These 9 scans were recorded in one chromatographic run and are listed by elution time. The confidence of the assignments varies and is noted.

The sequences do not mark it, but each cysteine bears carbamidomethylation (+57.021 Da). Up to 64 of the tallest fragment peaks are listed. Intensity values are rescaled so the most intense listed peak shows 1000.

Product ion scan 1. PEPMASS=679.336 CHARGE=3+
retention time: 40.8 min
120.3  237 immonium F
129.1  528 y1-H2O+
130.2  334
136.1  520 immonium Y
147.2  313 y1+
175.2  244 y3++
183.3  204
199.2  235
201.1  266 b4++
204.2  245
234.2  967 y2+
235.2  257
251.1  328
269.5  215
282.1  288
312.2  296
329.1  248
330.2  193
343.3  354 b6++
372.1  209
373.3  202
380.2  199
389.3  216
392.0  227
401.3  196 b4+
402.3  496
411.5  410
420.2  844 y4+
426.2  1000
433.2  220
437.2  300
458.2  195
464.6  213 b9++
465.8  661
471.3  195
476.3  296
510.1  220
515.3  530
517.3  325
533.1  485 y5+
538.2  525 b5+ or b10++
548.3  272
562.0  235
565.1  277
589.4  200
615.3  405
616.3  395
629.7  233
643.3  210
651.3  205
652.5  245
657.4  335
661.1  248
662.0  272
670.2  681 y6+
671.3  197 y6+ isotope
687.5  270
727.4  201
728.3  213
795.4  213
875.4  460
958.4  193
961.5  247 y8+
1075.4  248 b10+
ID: KANSHFATAFYQHLADSK
Match probability: 99%
Matched intensity: 34%; Cleavages seen: 10 of 17; Protein: Antithrombin-III (SERPINC1, P41361); Protein positions: 86-103; Taxon: Bos taurus

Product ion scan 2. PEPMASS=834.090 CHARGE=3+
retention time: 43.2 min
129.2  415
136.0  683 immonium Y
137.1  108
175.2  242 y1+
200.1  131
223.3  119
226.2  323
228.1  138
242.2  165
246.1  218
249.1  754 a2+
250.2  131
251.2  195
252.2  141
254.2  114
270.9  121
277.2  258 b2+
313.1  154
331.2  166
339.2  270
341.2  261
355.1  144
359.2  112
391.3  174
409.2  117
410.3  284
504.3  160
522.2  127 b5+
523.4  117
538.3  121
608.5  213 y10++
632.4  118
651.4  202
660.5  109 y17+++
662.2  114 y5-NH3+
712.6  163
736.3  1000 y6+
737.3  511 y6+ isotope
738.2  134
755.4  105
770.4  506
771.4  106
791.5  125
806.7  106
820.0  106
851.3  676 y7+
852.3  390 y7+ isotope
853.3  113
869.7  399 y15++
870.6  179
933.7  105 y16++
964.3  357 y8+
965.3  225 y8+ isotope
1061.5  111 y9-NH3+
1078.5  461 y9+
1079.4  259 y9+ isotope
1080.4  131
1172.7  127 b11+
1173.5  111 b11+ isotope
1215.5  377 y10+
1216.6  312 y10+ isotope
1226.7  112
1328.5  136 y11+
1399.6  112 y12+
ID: IYSGTIKPQLAIHNIN(deam)GNCTER
Match probability: 95%
Matched intensity: 55%; Cleavages seen: 12 of 21; Protein: Ribosome-releasing factor 2, mitochondrial (GFM2, Q969S9); Protein positions: 388-409; Taxon: Homo sapiens

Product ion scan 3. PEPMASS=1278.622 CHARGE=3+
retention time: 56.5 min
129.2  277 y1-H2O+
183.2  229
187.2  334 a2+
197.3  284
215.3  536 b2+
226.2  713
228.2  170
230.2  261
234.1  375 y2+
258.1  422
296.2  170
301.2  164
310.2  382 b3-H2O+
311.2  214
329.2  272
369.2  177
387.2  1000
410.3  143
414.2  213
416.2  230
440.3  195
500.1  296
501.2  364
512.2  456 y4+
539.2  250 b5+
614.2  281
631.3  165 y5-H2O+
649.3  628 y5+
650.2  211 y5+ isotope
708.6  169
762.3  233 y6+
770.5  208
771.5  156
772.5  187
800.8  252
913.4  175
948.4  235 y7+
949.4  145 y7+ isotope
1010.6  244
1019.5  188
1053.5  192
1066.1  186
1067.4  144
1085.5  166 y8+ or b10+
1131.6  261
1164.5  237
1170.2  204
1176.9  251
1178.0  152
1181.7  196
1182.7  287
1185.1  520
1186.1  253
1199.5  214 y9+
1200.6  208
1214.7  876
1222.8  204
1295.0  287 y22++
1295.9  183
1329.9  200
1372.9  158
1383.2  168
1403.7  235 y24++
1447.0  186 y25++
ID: LTINPCEISGCPKPTQIIAGDRPDNHWLHYDSK isolated at M+1
Match probability: 60%
Runners-up: LTINPCEISGCPKPTQIIAGDRPDN(deam)HWLHYDSK 25%
Deamidation and a 13C precursor both add about 1 Da.
Protein: Proteasome activator complex subunit 4 (PSME4, Q14997); Protein positions: 1222-1254; Taxon: Homo sapiens

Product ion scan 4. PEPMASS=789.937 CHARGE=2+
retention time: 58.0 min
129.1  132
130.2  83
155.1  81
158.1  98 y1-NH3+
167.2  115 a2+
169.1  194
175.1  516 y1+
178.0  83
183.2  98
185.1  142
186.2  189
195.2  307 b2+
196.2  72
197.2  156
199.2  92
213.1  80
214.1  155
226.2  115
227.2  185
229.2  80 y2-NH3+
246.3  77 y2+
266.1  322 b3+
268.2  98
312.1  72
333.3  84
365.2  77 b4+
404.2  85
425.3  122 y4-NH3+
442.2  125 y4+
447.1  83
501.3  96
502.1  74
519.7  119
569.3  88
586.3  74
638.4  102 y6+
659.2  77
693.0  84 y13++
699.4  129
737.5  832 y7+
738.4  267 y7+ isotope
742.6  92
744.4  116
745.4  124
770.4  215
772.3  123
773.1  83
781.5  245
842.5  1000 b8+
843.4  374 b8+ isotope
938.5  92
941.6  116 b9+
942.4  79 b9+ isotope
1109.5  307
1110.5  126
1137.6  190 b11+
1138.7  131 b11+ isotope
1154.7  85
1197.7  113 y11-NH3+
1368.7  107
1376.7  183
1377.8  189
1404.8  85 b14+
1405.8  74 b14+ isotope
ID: GHAVNLLDVPVPVAR + a sodium ion in place of a proton (+21.982 Da) (site open)
Match probability: 90%
Protein: Dynamin-1-like protein (DNM1L, O00429); Protein positions: 620-634; Taxon: Homo sapiens

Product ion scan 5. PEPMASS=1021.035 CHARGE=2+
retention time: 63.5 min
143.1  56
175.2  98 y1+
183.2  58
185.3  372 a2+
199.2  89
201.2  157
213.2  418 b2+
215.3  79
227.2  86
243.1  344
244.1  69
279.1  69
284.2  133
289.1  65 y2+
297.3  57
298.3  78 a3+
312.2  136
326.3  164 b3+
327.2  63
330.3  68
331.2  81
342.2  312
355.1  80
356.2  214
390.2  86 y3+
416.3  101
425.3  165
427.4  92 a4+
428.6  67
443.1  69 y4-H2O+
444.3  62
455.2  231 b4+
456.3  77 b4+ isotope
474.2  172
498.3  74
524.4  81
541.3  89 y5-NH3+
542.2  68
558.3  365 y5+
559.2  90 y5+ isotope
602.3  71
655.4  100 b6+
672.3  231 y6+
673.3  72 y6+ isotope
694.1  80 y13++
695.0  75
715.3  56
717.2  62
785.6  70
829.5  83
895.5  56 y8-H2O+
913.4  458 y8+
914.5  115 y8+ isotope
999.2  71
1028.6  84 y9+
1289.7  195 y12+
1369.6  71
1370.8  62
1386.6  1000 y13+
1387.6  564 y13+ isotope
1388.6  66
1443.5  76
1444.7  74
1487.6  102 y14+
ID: VILEVTPGGFDQINPATNR
Match probability: 99%
Matched intensity: 59%; Cleavages seen: 13 of 18; Protein: DnaJ homolog subfamily C member 13 (DNAJC13, O75165); Protein positions: 128-146; Taxon: Homo sapiens

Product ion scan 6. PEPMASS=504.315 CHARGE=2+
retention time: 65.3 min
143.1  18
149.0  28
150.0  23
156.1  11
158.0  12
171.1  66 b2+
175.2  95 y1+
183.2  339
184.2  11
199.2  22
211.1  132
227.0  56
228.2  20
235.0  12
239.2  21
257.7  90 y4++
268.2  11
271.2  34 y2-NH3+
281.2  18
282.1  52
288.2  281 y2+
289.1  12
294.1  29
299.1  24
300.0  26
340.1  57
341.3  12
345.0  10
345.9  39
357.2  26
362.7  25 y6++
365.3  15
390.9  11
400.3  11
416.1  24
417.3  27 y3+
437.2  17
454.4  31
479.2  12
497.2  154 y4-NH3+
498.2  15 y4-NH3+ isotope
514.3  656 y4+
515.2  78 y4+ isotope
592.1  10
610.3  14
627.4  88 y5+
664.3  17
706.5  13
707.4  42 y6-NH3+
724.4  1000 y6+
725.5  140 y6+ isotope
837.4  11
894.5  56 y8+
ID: LGIPLPELR
Match probability: 99%
Matched intensity: 70%; Cleavages seen: 8 of 8; Protein: Multifunctional protein CAD (CAD, P27708); Protein positions: 711-719; Taxon: Homo sapiens

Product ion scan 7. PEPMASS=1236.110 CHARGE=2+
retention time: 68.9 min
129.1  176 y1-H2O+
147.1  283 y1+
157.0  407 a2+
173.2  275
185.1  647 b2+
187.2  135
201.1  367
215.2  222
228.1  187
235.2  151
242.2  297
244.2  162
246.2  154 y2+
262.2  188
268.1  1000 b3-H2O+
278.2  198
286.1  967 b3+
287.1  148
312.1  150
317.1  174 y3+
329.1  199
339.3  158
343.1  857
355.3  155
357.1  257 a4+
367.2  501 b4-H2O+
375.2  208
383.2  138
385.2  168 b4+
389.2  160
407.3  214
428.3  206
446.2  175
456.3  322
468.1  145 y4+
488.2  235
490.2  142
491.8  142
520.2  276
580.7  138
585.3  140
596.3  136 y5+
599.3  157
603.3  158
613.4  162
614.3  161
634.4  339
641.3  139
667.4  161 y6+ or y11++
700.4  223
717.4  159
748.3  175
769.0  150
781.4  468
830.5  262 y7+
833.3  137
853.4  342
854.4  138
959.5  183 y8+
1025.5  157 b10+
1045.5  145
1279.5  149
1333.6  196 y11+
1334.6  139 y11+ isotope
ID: AITVFSPDGHLFQVEYAQEAVK + a sodium ion in place of a proton (+21.982 Da) (site open)
Match probability: 90%

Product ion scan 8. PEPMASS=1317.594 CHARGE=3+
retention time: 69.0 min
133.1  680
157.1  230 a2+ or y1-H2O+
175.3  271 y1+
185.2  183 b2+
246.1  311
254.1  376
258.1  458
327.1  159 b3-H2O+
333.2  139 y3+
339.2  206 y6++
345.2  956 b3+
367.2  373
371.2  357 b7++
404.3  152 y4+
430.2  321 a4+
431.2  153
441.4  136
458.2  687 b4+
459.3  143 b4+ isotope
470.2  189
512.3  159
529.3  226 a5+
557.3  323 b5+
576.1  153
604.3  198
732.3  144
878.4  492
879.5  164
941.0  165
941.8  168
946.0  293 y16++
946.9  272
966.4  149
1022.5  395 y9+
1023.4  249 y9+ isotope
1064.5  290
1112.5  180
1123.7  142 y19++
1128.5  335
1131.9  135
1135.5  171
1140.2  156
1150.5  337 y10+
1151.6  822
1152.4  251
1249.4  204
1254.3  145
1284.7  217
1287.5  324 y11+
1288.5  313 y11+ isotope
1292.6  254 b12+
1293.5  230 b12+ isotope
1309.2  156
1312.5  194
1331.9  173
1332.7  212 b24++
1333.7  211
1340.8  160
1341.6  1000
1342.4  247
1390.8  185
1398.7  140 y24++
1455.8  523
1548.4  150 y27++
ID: SPCIVLADADLDNAVEFAHHGVFYHQGQCCIAASR + a sodium ion in place of a proton (+21.982 Da) (site open)
Match probability: 40%

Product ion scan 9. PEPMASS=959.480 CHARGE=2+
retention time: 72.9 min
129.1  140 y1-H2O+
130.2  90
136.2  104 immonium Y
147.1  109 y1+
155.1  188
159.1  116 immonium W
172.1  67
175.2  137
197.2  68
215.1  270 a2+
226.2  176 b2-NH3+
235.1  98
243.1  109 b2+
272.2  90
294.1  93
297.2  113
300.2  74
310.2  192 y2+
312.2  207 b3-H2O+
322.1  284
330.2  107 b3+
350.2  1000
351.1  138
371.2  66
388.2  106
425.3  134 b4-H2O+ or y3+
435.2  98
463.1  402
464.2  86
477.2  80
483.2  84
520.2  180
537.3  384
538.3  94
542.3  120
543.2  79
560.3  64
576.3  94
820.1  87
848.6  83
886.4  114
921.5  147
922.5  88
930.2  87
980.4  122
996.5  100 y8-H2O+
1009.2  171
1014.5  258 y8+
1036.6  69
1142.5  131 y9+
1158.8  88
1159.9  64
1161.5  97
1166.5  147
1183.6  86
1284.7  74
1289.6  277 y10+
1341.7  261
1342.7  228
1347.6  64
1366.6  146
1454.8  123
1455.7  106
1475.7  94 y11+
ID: EISLWFKPEELVDYK with a sodium ion in place of a proton (+21.982 Da); the site is not settled
Match probability: 90%
Protein: Nucleoside diphosphate kinase B (NME2, P22392); Protein positions: 129-143; Taxon: Homo sapiens

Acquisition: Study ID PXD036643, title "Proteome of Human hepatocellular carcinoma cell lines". Sample organism: Homo sapiens. Proteomic profiling of nine commonly used hepatocellular carcinoma cell lines, with each cell line's digest fractionated by high-pH reversed-phase chromatography into six fractions and analysed by data-dependent LC-MS/MS. The aim is a proteome overview of the cell lines and a spectral library for DIA quantification. The runs here are the six fractions of one replicate of the HCCLM3 cell line. Cells lysed in T-PER with sonication, FASP trypsin digestion, high-pH reversed-phase tip fractionation into six fractions; nanoLC C18 80-min gradient on Orbitrap Fusion Lumos, DDA with HCD and ion-trap MS2. Sample details: run type: fraction series; strain: HCCLM3; material: cultured cells; health: hepatocellular carcinoma; medium: DMEM with 10% fetal bovine serum; extract: whole-cell lysate tryptic peptides, high-pH reversed-phase fractionated; fraction: 6. enzyme=trypsin. Fragment ions were generated by HCD. Fragments were measured at unit resolution, so match them within 0.5 m/z.